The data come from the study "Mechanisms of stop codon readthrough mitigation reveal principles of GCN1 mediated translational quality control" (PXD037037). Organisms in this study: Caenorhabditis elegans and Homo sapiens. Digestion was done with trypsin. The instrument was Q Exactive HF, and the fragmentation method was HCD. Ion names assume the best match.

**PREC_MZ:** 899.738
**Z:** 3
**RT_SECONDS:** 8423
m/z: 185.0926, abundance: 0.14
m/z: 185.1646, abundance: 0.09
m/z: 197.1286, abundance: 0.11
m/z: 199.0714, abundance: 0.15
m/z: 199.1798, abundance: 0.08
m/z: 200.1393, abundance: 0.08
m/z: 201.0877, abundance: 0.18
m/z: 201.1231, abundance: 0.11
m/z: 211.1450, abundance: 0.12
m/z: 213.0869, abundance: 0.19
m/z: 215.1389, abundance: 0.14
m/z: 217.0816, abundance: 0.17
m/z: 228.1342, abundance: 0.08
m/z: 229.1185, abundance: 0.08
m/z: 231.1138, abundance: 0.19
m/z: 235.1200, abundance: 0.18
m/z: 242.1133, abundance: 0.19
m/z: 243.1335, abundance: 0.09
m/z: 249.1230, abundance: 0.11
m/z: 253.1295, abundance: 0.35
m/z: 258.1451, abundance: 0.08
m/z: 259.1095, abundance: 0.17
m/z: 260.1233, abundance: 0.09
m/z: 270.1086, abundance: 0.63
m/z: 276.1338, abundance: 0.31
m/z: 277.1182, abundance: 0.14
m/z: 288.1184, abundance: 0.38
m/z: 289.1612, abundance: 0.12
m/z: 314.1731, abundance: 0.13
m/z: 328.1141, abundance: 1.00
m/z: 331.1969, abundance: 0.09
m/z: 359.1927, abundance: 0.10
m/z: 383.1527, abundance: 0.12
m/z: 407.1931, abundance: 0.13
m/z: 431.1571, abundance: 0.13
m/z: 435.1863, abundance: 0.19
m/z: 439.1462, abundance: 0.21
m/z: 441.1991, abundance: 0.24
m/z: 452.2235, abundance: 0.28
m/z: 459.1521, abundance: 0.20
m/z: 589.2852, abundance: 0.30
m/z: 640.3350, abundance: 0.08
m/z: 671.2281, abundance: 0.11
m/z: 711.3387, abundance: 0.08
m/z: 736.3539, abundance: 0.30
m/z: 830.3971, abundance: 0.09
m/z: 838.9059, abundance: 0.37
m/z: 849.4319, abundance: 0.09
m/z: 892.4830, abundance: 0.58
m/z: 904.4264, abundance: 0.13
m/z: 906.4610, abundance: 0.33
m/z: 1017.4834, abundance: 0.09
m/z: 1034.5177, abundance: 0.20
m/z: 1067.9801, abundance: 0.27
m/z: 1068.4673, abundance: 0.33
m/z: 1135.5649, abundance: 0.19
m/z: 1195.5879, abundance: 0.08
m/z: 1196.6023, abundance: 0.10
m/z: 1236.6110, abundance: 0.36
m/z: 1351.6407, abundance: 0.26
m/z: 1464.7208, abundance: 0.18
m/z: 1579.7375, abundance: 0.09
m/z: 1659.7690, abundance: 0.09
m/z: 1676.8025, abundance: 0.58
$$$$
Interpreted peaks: 328.1141 (internal-PDD); 270.1086 (b3-H2O); 1676.8025 (y14); 288.1184 (b3); 838.9059 (y14^2); 1236.6110 (y10); 906.4610 (y7); 276.1338 (internal-FQ); 589.2852 (y4); 736.3539 (y5); 452.2235 (y3); 1067.9801 (y18^2); 1351.6407 (y11); 441.1991 (internal-PDLD); 1034.5177 (y8); 459.1521 (internal-PDDM); 1135.5649 (y9); 435.1863 (b4); 213.0869 (internal-PD); 1464.7208 (y12); 259.1095 (internal-EF-H2O); 217.0816 (internal-SE); 199.0714 (internal-SE-H2O); 185.0926 (internal-PD-CO); 277.1182 (internal-EF); 407.1931 (a4); 904.4264 (y15^2); 289.1612 (y2); 201.1231 (internal-DL-CO); 249.1230 (internal-EF-CO); 830.3971 (y14-NH3^2); 1579.7375 (y13); 1017.4834 (y8-NH3); 849.4319 (y6); 1659.7690 (y14-NH3); 260.1233 (a3); 229.1185 (internal-DL)
Peptide call: ASEFQPDDMPDLDTTQGLFHYNR - secure
Modified residues: none
Formula: C117H169N31O41S
Matched intensity: 68%
Cleavages seen: 17 of 22
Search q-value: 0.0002
Species: Caenorhabditis elegans